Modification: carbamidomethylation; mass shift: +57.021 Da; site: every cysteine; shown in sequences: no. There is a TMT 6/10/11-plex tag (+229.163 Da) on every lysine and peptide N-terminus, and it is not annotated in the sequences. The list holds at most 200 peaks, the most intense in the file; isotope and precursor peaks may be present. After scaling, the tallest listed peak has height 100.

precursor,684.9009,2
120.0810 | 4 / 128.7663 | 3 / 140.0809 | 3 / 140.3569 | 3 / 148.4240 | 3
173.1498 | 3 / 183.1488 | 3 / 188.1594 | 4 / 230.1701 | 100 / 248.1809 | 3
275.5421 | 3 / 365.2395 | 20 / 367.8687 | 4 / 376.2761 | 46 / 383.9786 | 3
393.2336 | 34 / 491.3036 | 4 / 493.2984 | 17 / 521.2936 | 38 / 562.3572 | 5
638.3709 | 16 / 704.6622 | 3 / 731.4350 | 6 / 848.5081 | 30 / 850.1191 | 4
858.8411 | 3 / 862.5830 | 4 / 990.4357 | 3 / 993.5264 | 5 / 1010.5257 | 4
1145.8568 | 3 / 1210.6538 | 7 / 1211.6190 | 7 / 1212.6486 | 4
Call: YQPLFDK (prob. 98%)
Chemical formula: C60[13C]8H103N11[15N]2O16; Calculated mass: 1367.7855 Da; Precursor mass error: +1.3 ppm; Matched intensity: 79%; Observed mass: 1367.787 Da
Marked peaks: immonium F = 120.0810 | intact tag = 230.1701 | a1 = 365.2395 | y1 = 376.2761 | b1 = 393.2336 | y2 = 491.3036 | a2 = 493.2984 | b2 = 521.2936 | y3 = 638.3709 | b4 = 731.4350 | y5 = 848.5081 | b6 = 993.5264

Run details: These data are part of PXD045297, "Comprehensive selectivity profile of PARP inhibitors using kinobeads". This one is from Homo sapiens. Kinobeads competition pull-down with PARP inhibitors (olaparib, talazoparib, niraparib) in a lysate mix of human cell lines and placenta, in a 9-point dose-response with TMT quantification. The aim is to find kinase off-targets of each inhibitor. Experimental condition: material: lysate mix of HEK293, K-562, HepG2 cells and placenta; method: kinobeads pull-down, TMT labelled. Enzyme: trypsin.